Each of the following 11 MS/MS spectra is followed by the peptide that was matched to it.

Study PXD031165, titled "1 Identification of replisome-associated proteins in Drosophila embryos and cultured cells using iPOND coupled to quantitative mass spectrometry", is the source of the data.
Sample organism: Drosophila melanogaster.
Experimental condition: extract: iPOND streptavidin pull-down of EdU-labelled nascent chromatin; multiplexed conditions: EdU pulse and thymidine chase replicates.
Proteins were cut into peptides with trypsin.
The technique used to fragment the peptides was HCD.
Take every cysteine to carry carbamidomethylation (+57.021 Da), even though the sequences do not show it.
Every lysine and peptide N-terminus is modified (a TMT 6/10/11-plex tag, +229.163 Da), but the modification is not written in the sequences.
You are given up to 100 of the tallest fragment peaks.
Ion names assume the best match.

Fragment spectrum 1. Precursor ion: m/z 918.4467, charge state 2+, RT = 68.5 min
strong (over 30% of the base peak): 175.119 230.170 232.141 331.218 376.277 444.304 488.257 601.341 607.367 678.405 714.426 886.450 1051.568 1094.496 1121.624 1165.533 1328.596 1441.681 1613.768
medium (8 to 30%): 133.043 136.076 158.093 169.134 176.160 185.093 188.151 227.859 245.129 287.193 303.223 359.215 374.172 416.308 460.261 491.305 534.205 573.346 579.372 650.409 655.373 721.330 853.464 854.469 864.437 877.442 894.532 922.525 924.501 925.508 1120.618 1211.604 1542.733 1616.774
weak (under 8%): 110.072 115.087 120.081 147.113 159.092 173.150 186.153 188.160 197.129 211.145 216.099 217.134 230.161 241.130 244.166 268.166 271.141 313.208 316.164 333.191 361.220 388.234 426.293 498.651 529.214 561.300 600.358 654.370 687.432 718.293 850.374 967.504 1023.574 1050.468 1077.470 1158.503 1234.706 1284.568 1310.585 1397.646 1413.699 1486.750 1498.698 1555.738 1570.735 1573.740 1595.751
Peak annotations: intact tag 230.170; b4 678.405; prec-CH4SO++ 886.450; y9-CH4SO 1094.496; b3 607.367; b1 331.218; b2 444.304; y1 175.119; y10-CH4SO 1165.533; y12-CH4SO 1441.681; y11-CH4SO 1328.596; b7 1051.568; a3 579.372; y6-CH4SO 721.330; a1 303.223; a2 416.308; a4 650.409; b6 922.525; internal-PFE 374.172; imm. Y 136.076; b8 1211.604; internal-PFEC 534.205; y1-NH3 158.093; imm. C(cam) 133.043; a6 894.532; y5-CH4SO 561.300; b2-H2O 426.293; y7-CH4SO 850.374; a7 1023.574; internal-APF 316.164; y9 1158.503; imm. F 120.081; b10 1413.699
Interpretation: TLYAPFECTTTM[Oxidation]R [99%]
Formula: C77[13C]4H127N18[15N]O25S2
Backbone bonds with an ion: 9 of 12
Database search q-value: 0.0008

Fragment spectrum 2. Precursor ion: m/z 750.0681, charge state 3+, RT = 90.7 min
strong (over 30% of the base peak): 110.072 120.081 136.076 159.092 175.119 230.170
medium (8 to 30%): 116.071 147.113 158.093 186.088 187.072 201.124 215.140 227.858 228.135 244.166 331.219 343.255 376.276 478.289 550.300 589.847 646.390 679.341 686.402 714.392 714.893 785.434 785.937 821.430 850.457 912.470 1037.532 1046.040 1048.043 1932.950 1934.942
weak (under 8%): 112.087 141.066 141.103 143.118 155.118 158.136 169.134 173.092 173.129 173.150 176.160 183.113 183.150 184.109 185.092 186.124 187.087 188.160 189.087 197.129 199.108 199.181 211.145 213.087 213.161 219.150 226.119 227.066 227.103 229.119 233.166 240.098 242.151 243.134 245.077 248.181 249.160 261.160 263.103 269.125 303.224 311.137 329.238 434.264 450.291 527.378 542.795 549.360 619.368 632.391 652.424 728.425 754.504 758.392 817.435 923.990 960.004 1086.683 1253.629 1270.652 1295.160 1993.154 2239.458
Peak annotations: imm. F 120.081; intact tag 230.170; y1 175.119; imm. Y 136.076; b9++ isotope 785.937; y5 679.341; y1-NH3 158.093; b5 821.430; y9++ isotope 714.893; b9++ 785.434; y4 550.300; b6++ 589.847; y9++ 714.392; b1 331.219; b7++ 646.390; b2 478.289; imm. R-NH3 112.087; a1 303.224; a3 549.360; a2 450.291
Interpretation: TFVEDKIYDEFVER [99%]
Formula: C98[13C]8H160N20[15N]2O31
Backbone bonds with an ion: 8 of 13
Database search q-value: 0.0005

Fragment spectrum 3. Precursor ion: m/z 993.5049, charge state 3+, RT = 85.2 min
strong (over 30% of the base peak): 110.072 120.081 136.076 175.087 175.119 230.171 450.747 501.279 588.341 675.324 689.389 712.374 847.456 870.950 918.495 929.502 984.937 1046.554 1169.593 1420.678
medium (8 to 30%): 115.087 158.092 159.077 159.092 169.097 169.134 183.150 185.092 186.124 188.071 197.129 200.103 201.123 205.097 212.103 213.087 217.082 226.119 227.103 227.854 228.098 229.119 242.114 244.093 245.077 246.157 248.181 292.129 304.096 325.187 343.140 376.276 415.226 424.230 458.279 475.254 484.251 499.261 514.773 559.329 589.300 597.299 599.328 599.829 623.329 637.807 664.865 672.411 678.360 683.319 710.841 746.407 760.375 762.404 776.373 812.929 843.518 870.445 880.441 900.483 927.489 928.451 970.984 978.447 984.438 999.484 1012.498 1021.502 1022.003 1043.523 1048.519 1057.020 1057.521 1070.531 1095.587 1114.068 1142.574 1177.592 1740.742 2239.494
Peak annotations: intact tag 230.171; y1 175.119; y4 501.279; b8 1046.554; b7 918.495; b3 588.341; b6 847.456; y7-CH4SO 712.374; b4 689.389; b12 1420.678; y12-CH4SO 1169.593; y20-H2O++ 1022.003; y10-CH4SO 999.484; y21-H2O++ 1057.521; internal-MDG 304.096; y9-CH4SO 928.451; b5 746.407; b2 475.254; b7-H2O 900.483; y1-NH3 158.092; y7 776.373; b9 1177.592; y4-NH3 484.251; internal-DGA 244.093
Interpretation: NMITGTAQMDGAILVVAATDGAM[Oxidation]PQTR [90%]
Formula: C121[13C]4H213N34[15N]O42S3
Backbone bonds with an ion: 12 of 26
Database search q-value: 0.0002

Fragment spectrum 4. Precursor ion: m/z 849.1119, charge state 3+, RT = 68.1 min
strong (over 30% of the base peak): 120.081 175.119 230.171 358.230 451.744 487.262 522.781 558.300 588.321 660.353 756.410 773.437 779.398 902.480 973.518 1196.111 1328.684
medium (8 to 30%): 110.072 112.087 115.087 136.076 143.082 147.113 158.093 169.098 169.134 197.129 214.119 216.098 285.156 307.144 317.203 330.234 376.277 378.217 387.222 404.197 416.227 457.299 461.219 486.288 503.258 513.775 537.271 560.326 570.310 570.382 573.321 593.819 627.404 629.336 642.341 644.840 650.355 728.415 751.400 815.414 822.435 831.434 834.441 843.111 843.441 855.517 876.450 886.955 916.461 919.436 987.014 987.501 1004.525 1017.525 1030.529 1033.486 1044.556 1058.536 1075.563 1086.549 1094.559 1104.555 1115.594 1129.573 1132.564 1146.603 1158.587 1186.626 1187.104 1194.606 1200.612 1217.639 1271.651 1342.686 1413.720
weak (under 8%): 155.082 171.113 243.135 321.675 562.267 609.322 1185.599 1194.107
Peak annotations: intact tag 230.171; b5-NH3 756.410; y1 175.119; b6 902.480; b5 773.437; b4 660.353; b7 973.518; b1 358.230; b8 1044.556; internal-AAA 214.119; y11-NH3 1129.573; y22++ 1030.529; y10-NH3 1058.536; y9-NH3 987.501; y12-NH3 1200.612; prec-NH3+++ 843.441; y23++ 1094.559; y8-NH3 916.461; b9 1115.594; b2 486.288; y18++ 822.435; b10 1186.626; y13-NH3 1271.651; y16++ 751.400; imm. R-NH3 112.087; internal-AAAA 285.156; b3 573.321; a1 330.234; y14-NH3 1342.686; y12 1217.639; y7-NH3 815.414; b4-H2O 642.341; y15-NH3 1413.720; y10 1075.563; prec-H2O+++ 843.111; y9 1004.525; y11 1146.603; y21++ 987.014; y19++ 886.955; y1-NH3 158.093; y4 560.326; y13++ 644.840; y12++ 609.322
Interpretation: QQSSIEAAAAAAAAAATGTNTQRR [99%]
Formula: C100[13C]4H178N35[15N]O38
Backbone bonds with an ion: 17 of 23
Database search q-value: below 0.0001

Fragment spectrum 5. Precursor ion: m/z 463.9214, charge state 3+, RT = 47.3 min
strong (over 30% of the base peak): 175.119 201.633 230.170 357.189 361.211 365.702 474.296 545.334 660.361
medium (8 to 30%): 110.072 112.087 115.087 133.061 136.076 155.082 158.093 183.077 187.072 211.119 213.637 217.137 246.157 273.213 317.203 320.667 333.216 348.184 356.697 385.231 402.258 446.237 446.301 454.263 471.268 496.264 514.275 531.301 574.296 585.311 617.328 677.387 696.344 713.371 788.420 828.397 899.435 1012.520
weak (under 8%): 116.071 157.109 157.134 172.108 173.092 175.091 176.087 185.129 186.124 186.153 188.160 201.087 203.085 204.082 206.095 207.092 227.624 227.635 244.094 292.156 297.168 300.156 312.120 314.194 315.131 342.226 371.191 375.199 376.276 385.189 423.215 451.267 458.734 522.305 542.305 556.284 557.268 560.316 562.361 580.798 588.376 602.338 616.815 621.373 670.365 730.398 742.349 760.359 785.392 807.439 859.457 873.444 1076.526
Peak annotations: y1 175.119; b4 660.361; b2 474.296; b1 361.211; b3 545.334; y6++ 365.702; intact tag 230.170; y3++ 201.633; y6-NH3++ 357.189; imm. R-NH3 112.087; y3-NH3 385.231; y4-NH3 514.275; y5-NH3 585.311; a1 333.216; y6-NH3 713.371; y6-H2O++ 356.697; y8-NH3 899.435; b5 788.420; y1-NH3 158.093; y7-NH3 828.397; y3 402.258; y9-NH3 1012.520; a2 446.301; internal-AD 187.072; internal-AE-H2O 183.077; y4 531.301; y8++ 458.734; y2-NH3 314.194; y1-H2O 157.109; internal-DQ 244.094; internal-AE 201.087; y6 730.398; internal-LA 185.129; internal-AE-CO 173.092; y5 602.338; internal-LA-CO 157.134; y7++ 423.215; internal-ADQ 315.131; b6 859.457; internal-LAD 300.156
Interpretation: MLADQAEARR [99%]
Formula: C54[13C]4H101N18[15N]O18S
Backbone bonds with an ion: 8 of 9
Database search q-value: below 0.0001

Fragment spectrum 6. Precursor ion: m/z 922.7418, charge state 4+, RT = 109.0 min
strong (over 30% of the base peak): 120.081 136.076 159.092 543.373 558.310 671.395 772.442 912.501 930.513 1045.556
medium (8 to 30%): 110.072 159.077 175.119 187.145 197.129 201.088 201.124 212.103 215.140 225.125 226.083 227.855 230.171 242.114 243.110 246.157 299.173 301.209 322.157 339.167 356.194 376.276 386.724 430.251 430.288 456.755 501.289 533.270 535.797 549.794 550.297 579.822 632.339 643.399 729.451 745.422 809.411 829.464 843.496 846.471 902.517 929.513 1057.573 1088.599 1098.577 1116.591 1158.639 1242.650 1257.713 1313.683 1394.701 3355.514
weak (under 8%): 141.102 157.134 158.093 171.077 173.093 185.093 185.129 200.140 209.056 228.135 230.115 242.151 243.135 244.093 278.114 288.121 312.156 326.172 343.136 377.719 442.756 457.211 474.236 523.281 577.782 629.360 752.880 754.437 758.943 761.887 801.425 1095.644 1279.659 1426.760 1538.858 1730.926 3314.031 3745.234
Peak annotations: imm. W 159.092; b7 1045.556; b3 543.373; b8 1158.639; intact tag 230.171; y5 533.270; y6 632.339; y1 175.119; b2 430.288; y13-CH4SO 1313.683; b4 729.451; b5 843.496; y7 745.422; y8 846.471; y2 246.157; b9 1257.713; y12-CH4SO 1242.650; y9-CH4SO 929.513; internal-LQN 356.194; y10-CH4SO 1057.573; internal-LAN 299.173; y1-NH3 158.093; internal-SAE 288.121
Interpretation: SLIWNSDLVETLELQNLLANAQM[Oxidation]TIVSAEAR [90%]
Formula: C158[13C]4H268N41[15N]O53S
Backbone bonds with an ion: 13 of 30
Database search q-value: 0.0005

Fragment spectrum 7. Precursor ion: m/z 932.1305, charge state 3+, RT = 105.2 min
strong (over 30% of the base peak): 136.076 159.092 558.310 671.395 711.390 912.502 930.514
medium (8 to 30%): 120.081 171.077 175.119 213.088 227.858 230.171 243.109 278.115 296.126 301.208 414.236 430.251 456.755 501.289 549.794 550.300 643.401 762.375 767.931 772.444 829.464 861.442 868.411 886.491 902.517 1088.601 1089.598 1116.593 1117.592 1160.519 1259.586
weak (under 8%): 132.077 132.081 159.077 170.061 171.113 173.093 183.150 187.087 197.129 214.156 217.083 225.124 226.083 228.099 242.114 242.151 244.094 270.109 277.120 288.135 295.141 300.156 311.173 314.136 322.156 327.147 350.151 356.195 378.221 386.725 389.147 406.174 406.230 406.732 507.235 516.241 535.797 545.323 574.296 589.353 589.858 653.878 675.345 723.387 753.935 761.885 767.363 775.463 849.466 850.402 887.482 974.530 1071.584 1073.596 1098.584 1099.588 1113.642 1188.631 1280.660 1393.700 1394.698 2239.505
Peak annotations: imm. Y 136.076; imm. F 120.081; b7 1160.519; intact tag 230.171; b5 868.411; y8 762.375; y1 175.119; y9 861.442; b8 1259.586; internal-GEG-H2O 226.083; y10 974.530; b4 767.363; b5-H2O 850.402; y7 675.345; internal-GEG 244.094; y11 1073.596; y6 574.296; y12 1188.631; internal-AID 300.156
Interpretation: CTFETYEVYAIDVIVSTGEGVGR [99%]
Formula: C121[13C]4H193N28[15N]O41S
Backbone bonds with an ion: 12 of 22
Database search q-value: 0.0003

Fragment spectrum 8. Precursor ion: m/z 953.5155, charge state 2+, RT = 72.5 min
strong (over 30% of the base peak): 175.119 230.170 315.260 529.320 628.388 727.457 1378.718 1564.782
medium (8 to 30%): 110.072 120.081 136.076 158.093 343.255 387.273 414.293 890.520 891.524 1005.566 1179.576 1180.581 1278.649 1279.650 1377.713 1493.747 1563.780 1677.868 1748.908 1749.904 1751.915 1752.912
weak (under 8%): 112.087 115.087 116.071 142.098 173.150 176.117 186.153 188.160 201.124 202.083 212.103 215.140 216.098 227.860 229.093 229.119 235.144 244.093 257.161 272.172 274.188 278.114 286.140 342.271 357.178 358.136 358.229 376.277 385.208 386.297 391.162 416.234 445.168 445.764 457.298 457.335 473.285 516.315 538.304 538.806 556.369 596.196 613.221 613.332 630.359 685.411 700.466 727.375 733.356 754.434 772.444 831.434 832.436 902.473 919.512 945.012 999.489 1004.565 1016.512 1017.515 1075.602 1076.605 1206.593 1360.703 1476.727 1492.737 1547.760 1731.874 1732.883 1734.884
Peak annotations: intact tag 230.170; b3 529.320; y1 175.119; a1 315.260; b5 727.457; b4 628.388; b1 343.255; imm. Y 136.076; y10 isotope 1180.581; y12 1377.713; y10 1179.576; y3 387.273; b2 414.293; b6 isotope 891.524; y11 1278.649; b6 890.520; y1-NH3 158.093; y14 1563.780; y4 516.315; b8 isotope 1076.605; b7 1004.565; internal-NE 244.093; y2 274.188; y5-NH3 613.332; y9 1016.512; y8 902.473; prec-NH3++ 945.012; b8 1075.602; internal-YN 278.114; y13 1492.737; y5 630.359; internal-ADVV 385.208; y9-NH3 999.489; imm. R-NH3 112.087; y2-NH3 257.161; internal-NNE 358.136; a2 386.297; internal-NN 229.093; y6-NH3 727.375; y7 831.434; internal-NEL 357.178; internal-SNNE 445.168; internal-ADV 286.140; internal-NE-CO 216.098; internal-SN 202.083
Interpretation: IADVVYNASNNELVR [99%]
Formula: C80[13C]4H137N22[15N]O27
Backbone bonds with an ion: 13 of 14
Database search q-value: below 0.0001

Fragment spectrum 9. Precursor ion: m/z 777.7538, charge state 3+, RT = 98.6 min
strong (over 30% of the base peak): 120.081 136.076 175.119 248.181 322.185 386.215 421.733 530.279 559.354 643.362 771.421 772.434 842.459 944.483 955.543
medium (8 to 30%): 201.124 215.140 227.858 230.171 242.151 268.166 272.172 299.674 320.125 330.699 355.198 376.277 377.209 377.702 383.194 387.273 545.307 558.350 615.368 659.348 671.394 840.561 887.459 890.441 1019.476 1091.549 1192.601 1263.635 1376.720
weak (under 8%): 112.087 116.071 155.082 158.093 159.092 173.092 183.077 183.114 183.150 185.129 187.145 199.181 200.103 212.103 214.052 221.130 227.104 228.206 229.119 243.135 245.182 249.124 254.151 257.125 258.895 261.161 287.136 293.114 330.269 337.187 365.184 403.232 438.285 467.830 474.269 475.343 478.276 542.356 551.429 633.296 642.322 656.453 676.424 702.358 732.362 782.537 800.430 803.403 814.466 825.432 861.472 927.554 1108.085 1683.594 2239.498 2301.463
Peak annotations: b6 842.459; b3 530.279; imm. F 120.081; b5 771.421; b7 955.543; b4 643.362; y9 944.483; y1 175.119; y7 772.434; y11 1192.601; y10 1091.549; intact tag 230.171; y12 1263.635; y6 659.348; a4 615.368; y8 887.459; internal-DI-CO 201.124; internal-LQ 242.151; y5 545.307; y13 1376.720; internal-FGD 320.125; y1-NH3 158.093; y2-NH3 287.136; internal-AT 173.092; y6-NH3 642.322; internal-AL 185.129; imm. R-NH3 112.087; a7 927.554; internal-QA 200.103; internal-DI 229.119; a6 814.466; y3 403.232; internal-TF 249.124; internal-AT-H2O 155.082; y4 474.269; b6-NH3 825.432; internal-NAA 257.125; internal-TF-CO 221.130
Interpretation: DANLQALIATFGDINAAVER [99%]
Formula: C99[13C]4H168N27[15N]O33
Backbone bonds with an ion: 16 of 19
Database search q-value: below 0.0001

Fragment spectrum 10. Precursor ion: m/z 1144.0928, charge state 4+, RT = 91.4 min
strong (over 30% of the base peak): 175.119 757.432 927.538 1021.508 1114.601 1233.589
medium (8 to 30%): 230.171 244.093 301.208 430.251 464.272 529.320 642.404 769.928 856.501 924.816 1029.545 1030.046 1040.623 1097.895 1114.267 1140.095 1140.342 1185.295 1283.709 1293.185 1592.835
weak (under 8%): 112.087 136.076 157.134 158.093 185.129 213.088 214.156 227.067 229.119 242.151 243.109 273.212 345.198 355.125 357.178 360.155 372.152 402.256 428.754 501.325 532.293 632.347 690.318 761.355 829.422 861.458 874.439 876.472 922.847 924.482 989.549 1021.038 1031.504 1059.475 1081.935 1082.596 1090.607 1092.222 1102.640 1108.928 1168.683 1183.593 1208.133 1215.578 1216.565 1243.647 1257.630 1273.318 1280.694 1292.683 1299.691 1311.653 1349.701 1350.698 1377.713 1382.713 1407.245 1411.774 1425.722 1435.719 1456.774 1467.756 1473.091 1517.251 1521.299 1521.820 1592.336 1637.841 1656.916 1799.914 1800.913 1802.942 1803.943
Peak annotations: y11 1233.589; b5 757.432; b7 927.538; y1 175.119; y9 1021.508; b6 856.501; b2 430.251; b3 529.320; y24+++ isotope 924.816; b27+++ 1114.267; b8 1040.623; intact tag 230.171; b4 642.404; internal-QD 244.093; b10 1283.709; b1 301.208; imm. Y 136.076; y24+++ 924.482; y7 761.355; internal-LQ 242.151; y11-NH3 1216.565; internal-LQD 357.178; a1 273.212; y11-H2O 1215.578; a3 501.325; y1-NH3 158.093; internal-EV 229.119; b14 isotope 1803.943; internal-QDQ 372.152; b9 1168.683; y3-NH3 360.155; a2 402.256; y18++ 1031.504; y6 690.318; internal-NQ 243.109; y8 874.439; internal-LQ-CO 214.156; internal-AL-CO 157.134; imm. R-NH3 112.087; y24-NH3++ 1377.713; internal-DP 213.088; internal-AL 185.129; b14 1802.942; b11 1411.774
Interpretation: AEVLDVALQDQIYDQLAQLRPRPSIYDPDFIAANQSDR [99%]
Formula: C199[13C]4H319N54[15N]O65
Backbone bonds with an ion: 19 of 37
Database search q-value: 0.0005

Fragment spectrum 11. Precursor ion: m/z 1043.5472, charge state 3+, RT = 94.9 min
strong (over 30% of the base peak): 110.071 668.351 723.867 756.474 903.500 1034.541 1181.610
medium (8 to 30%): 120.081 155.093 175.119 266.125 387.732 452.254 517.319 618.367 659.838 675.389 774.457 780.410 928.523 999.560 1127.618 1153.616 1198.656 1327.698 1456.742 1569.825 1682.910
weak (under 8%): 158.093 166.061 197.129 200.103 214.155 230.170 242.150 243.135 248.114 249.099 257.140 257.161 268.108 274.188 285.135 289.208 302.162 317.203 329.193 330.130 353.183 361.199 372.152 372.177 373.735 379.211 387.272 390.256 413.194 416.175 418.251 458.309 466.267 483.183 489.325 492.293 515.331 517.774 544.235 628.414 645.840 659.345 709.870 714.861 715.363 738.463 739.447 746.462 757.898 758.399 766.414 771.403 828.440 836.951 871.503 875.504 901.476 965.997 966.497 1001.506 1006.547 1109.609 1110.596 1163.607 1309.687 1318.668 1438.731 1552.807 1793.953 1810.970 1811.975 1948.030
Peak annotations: imm. H 110.071; b7 903.500; b8 1034.541; b9 1181.610; b11++ 723.867; y7 756.474; imm. F 120.081; b5 675.389; y15 1569.825; b6 774.457; y1 175.119; y12 1198.656; y14 1456.742; internal-HQ 266.125; b10++ 659.838; y10 999.560; y16 1682.910; y13 1327.698; b3 517.319; y9 928.523; b12++ 780.410; b4 618.367; a9 1153.616; y11 1127.618; a6 746.462; y17 isotope 1811.975; y5 515.331; intact tag 230.170; internal-FH 285.135; y17-NH3 1793.953; b2 418.251; internal-FH-CO 257.140; y11-NH3 1110.596; internal-FHQ 413.194; internal-QI-CO 214.155; a8 1006.547; internal-QI 242.150; y17 1810.970; b1 317.203; y7-NH3 739.447; b15++ isotope 966.497; a7 875.504; b10 1318.668; y14-H2O 1438.731; y6 628.414; b13++ 836.951; a3 489.325; y3 387.272; y11-H2O 1109.609; b15++ 965.997; internal-HQI 379.211; y8 871.503; b14++ 901.476; y13-H2O 1309.687; internal-AQ 200.103; b11-H2O++ isotope 715.363; y18 1948.030; y2 274.188; internal-LE 243.135; b11-H2O++ 714.861; y2-NH3 257.161; internal-MFH 416.175; b9-H2O 1163.607; internal-MFHQ 544.235; b16++ 1001.506; b12-H2O++ 771.403; internal-QAGD 372.152; a2 390.256; internal-LEE 372.177; y1-NH3 158.093; y4 458.309; a1 289.208; internal-HQIL 492.293; y15-NH3 1552.807; b13-NH3++ 828.440; internal-EEA 330.130
Interpretation: STVTGVEMFHQILEEAQAGDQLGALVR [99%]
Formula: C133[13C]4H223N36[15N]O44S
Backbone bonds with an ion: 26 of 26
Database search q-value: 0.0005